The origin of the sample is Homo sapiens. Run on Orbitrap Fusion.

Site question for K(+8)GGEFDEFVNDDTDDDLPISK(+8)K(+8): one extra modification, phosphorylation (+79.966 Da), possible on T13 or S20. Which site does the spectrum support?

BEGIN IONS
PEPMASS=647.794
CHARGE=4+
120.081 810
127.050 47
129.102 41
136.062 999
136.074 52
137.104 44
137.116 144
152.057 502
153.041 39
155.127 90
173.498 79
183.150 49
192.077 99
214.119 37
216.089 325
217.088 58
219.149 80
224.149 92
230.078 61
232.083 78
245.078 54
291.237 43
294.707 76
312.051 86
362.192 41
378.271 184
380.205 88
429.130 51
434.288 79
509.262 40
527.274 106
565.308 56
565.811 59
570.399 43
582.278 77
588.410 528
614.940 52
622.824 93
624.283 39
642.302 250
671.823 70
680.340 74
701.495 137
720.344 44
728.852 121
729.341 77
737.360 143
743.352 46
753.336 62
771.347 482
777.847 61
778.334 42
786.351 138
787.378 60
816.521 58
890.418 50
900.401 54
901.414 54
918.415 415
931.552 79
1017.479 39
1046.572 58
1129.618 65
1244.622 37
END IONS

The peptide is K(+8)GGEFDEFVNDDT(ph)DDDLPISK(+8)K(+8); the site is T13. What is seen for y3+ at 378.271, y5+ at 588.410 and y6+ at 701.495 fits T13 and does not fit S20.

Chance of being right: 0.99
Fragment annotation:
155.13 → y1+
291.24 → y2+
378.27 → y3+
588.41 → y5+
294.71 → y5++
701.50 → y6+
816.52 → y7+
931.55 → y8+
1046.57 → y9+
786.35 → y13++
380.21 → b4+
527.27 → b5+
642.30 → b6+
771.35 → b7+
918.42 → b8+
1017.48 → b9+
137.12 → y1-H2O+
570.40 → y5-H2O+
1129.62 → y10-H3PO4+
565.31 → y10-H3PO4++
622.82 → y11-H3PO4++
680.34 → y12-H3PO4++
737.36 → y13-H3PO4++
362.19 → b4-H2O+
509.26 → b5-H2O+
753.34 → b7-H2O+
900.40 → b8-H2O+
743.35 → a7+
890.42 → a8+
214.12 → VN internal
224.15 → SK(+8) internal
230.08 → ND internal
245.08 → DE internal
434.29 → PISK(+8) internal
120.08 → imm F
565.81 → y10-H3PO4++ 13C
901.41 → b8-H2O+ 13C